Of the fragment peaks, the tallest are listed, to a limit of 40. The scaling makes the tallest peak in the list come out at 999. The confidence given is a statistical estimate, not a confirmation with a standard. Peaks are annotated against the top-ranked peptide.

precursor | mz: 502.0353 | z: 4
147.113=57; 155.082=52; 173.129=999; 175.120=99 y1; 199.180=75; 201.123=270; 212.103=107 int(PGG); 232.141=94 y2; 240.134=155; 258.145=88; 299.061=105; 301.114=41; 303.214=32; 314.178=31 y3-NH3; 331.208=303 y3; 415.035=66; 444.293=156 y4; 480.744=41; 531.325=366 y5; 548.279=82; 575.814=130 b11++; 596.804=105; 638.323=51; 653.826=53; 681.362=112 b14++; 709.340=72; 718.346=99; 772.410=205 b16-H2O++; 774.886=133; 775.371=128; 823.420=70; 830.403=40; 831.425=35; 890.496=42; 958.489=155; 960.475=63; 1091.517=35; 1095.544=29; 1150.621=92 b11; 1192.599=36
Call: DSDKRPPLGLAPGGLSLVGR (high)
Molecular formula: C87H149N27O27; Explained intensity: 35%; Bonds covered: 7 of 19; Source protein: Protein Wiz (Wiz, O88286); Protein positions: 1507-1526; Taxon: Mus musculus; Observed mass: 2004.112 Da
Probable second peptide in the scan: SIGSLLENPHWGPWERK, charge 4, m/z 502.26; its peaks: y1 147.113, b2 201.123, b3 258.145, y2 303.214, y7 958.489, y8 1095.544, y9 1192.599

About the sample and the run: The biological material was derived from Mus musculus. The sample: material: nuclear extract; extract: GFP-trap immunoprecipitate. Digestion was done with trypsin. Tandem mass spectra were obtained on Q Exactive HF-X by means of HCD fragmentation.